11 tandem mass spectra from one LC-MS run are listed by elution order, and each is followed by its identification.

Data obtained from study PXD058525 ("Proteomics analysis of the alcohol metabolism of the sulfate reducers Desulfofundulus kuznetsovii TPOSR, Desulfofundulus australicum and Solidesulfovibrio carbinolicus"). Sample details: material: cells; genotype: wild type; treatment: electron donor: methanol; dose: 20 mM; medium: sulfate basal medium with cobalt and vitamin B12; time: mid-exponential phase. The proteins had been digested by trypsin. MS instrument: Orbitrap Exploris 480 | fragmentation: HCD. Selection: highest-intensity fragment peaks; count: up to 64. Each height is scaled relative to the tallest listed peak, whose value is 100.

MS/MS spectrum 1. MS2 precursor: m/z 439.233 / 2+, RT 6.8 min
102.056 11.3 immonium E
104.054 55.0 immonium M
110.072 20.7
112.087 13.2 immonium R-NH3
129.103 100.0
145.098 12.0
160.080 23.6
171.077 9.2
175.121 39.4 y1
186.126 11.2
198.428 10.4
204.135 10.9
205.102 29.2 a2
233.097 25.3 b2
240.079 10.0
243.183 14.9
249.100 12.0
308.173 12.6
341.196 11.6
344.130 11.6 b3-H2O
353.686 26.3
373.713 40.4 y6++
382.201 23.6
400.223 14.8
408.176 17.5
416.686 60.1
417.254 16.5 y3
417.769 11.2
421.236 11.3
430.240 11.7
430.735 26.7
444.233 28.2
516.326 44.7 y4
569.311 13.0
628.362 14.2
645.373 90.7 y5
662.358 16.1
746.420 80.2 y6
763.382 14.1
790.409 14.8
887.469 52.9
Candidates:
1. MTEVNKR (99%)
Theoretical neutral mass: 876.4487 Da

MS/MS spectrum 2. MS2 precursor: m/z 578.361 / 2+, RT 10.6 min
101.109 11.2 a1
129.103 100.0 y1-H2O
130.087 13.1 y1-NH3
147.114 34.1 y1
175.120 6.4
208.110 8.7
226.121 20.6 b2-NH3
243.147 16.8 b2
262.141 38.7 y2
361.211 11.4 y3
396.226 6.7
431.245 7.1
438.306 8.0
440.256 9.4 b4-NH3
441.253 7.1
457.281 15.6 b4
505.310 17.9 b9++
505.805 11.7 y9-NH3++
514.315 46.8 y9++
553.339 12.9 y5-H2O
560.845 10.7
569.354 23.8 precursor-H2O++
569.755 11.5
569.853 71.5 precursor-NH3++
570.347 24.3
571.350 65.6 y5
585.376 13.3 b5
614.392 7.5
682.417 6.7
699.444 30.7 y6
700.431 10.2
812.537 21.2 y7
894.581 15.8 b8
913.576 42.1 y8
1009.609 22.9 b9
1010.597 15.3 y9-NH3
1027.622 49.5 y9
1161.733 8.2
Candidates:
1. KNTIKPLVDK (99%)
Theoretical neutral mass: 1154.7023 Da

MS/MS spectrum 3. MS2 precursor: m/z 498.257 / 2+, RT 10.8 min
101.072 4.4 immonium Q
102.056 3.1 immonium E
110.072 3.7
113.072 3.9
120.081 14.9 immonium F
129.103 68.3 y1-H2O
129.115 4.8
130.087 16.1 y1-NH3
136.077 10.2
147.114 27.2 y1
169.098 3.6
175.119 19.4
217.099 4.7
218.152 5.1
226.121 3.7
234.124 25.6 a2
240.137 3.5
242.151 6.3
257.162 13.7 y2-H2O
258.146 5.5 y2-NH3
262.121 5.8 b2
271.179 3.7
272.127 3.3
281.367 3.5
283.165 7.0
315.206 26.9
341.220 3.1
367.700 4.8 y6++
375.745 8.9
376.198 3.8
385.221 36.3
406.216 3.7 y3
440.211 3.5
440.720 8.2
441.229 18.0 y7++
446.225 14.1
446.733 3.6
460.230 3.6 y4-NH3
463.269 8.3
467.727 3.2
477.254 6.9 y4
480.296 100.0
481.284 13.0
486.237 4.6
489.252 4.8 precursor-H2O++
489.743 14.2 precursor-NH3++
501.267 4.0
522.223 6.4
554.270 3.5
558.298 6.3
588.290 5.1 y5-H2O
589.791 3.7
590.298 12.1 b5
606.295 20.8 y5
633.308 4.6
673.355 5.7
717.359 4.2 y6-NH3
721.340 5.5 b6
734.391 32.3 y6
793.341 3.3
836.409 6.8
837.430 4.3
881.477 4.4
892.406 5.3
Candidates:
1. NFKEAMQK (99%)
Theoretical neutral mass: 994.4906 Da

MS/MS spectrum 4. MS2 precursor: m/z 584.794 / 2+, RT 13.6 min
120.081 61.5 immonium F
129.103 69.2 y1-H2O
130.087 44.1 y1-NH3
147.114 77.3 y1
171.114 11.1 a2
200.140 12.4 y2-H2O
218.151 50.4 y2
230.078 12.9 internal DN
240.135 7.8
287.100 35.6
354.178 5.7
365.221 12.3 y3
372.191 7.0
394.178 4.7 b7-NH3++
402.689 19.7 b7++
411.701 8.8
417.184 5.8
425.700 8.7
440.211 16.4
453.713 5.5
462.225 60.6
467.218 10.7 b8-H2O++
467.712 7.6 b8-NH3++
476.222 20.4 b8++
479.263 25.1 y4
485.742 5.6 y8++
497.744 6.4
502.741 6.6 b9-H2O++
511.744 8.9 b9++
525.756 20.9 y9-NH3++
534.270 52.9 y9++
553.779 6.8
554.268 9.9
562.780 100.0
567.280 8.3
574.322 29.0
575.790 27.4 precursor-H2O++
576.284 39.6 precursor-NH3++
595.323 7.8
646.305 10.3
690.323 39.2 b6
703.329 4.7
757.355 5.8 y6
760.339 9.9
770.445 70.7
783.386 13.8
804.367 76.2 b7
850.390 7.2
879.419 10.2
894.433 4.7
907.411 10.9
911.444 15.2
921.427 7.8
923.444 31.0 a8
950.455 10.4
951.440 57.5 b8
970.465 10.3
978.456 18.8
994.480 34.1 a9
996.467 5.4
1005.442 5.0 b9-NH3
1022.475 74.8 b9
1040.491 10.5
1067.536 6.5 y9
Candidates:
1. TPGRYDNFAK (99%)
Theoretical neutral mass: 1167.5673 Da

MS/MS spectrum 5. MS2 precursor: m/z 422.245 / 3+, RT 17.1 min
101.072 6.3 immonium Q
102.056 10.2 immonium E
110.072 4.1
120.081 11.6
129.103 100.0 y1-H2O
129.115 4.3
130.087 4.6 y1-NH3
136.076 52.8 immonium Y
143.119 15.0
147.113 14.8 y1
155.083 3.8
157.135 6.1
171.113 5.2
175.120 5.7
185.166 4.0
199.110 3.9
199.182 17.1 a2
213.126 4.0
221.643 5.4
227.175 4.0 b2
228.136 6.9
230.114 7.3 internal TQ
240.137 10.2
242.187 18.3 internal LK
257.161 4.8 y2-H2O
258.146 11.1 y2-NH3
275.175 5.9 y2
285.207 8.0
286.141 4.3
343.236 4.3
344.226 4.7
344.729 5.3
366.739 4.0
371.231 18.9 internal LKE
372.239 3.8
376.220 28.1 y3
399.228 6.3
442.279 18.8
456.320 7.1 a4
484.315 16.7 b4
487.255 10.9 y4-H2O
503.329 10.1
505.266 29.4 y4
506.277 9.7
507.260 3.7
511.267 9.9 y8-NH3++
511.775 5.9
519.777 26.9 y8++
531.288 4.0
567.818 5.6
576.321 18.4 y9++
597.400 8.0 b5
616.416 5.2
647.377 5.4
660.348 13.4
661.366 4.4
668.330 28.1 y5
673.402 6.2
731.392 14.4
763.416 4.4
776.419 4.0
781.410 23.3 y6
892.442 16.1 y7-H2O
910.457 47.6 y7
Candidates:
1. ILKEIYETQK (99%)
Theoretical neutral mass: 1263.7075 Da

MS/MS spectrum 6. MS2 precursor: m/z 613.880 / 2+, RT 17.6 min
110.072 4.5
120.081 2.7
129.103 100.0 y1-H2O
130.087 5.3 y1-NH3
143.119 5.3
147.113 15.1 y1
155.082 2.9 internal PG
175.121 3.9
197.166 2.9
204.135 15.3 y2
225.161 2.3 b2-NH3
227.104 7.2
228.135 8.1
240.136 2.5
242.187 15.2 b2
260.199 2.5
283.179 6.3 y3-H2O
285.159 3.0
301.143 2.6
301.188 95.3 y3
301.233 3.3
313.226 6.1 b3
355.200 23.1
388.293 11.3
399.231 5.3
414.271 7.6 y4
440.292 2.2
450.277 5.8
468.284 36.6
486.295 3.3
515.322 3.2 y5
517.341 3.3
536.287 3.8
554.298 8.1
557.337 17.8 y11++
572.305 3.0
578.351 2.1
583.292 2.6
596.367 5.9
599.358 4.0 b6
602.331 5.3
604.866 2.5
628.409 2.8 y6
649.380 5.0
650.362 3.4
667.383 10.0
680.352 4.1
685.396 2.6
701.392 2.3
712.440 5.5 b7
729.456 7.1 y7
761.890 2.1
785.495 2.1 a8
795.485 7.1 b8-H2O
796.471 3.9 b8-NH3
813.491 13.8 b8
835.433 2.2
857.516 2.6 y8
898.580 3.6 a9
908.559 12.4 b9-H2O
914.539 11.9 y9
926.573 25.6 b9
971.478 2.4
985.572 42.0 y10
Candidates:
1. LKAGQTLTIPGK (99%)
Theoretical neutral mass: 1225.7394 Da

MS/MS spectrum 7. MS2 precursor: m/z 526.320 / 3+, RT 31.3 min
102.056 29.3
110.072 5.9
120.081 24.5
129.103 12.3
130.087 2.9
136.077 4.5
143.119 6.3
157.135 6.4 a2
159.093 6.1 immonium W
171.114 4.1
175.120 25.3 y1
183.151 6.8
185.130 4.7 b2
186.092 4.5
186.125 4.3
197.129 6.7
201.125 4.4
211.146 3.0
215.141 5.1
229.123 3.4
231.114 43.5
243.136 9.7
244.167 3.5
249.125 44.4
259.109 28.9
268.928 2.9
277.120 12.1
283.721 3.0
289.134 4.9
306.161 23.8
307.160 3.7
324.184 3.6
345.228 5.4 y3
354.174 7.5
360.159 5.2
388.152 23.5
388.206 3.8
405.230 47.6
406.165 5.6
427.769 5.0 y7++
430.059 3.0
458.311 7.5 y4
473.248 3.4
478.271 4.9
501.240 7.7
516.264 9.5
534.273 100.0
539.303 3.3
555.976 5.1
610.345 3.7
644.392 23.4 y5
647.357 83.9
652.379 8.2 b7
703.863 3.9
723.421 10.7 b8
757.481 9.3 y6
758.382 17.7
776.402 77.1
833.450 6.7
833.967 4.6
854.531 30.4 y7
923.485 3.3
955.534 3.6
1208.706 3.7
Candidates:
1. LAGKPNAAPLWLGIR (99%)
Theoretical neutral mass: 1575.9249 Da
Probable co-eluting peptide: EFELEVMR, charge 2, m/z 526.76; its peaks: b2 277.120, y2 306.161, y3 405.230, b3 406.165, y4 534.273, y5 647.357, y6 776.402

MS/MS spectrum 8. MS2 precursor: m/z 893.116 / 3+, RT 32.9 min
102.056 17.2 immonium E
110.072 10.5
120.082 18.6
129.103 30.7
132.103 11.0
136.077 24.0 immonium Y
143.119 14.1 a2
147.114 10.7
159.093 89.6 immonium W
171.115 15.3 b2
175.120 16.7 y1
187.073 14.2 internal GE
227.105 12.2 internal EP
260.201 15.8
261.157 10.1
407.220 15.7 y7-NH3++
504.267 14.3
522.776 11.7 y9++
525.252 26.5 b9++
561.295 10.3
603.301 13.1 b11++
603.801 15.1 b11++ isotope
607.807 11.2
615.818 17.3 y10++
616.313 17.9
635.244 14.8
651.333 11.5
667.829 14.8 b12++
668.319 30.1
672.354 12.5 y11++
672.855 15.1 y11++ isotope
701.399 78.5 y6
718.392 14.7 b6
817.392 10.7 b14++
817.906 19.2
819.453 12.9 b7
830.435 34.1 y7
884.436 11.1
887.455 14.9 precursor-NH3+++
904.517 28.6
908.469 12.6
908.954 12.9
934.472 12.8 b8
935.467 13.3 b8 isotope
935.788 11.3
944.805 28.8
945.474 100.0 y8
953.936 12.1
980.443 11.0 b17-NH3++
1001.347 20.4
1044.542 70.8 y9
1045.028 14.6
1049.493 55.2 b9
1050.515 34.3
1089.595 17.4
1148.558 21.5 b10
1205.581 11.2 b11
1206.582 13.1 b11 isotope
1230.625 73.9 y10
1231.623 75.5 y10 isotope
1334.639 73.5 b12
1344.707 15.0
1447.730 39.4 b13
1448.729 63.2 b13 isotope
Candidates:
1. AVRDYLTDDVGEIWVDEPETAKR (99%)
Theoretical neutral mass: 2676.3031 Da

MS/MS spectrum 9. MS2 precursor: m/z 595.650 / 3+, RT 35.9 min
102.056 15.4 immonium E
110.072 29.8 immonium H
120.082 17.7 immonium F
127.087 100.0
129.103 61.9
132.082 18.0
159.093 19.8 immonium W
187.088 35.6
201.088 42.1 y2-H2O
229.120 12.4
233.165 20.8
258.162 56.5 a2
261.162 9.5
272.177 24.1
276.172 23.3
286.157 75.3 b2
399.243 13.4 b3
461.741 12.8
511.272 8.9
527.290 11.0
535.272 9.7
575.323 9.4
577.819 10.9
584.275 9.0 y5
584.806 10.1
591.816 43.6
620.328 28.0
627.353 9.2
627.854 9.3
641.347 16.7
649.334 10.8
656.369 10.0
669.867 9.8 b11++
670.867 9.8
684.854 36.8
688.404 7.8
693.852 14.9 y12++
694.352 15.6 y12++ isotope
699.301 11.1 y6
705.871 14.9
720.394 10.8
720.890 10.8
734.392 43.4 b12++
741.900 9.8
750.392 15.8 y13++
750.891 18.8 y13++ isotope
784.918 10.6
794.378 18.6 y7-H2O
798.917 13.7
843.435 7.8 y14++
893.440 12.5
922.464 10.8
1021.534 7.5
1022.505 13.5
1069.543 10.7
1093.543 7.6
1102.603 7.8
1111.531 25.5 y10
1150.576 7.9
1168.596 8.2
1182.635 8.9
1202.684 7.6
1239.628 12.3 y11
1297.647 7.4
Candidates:
1. VWIFKGEILDHEVEA (99%)
Theoretical neutral mass: 1783.9145 Da

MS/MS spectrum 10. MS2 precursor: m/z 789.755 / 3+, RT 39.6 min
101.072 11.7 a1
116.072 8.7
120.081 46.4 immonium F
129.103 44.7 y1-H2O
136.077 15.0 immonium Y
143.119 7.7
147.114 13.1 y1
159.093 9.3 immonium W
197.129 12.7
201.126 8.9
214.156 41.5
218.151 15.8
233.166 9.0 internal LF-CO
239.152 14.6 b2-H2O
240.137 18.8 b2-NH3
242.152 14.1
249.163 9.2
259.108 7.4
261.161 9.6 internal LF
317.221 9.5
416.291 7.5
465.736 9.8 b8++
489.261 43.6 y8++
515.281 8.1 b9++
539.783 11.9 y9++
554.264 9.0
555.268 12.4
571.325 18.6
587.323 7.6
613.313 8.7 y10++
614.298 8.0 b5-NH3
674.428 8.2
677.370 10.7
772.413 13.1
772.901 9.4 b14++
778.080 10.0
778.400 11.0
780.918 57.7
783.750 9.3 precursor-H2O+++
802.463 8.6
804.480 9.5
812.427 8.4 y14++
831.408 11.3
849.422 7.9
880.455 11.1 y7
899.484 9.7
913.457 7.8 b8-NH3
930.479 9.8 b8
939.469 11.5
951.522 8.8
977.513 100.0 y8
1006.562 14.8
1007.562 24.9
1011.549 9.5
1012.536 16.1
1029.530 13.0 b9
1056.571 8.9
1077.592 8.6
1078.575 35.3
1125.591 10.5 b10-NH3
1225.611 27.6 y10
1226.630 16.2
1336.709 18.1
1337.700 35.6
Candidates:
1. QKTSWIDAVLFTPGYLREDK (90%)
Theoretical neutral mass: 2366.2270 Da
Probable co-eluting peptide: QISGNAGFEGSIVVAK, charge 2, m/z 788.92; its peaks: y2 218.151, b2 242.152, y3 317.221, y4 416.291, y10 1006.562, y11 1077.592

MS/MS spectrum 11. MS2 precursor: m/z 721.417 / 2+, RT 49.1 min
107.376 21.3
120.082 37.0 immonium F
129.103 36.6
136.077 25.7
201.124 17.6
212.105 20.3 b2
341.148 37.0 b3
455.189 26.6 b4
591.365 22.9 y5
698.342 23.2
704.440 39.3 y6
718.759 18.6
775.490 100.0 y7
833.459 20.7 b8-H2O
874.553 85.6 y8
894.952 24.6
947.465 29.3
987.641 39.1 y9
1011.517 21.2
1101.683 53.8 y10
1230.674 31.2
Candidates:
1. NPENLVALFGLVR (99%)
Theoretical neutral mass: 1440.8089 Da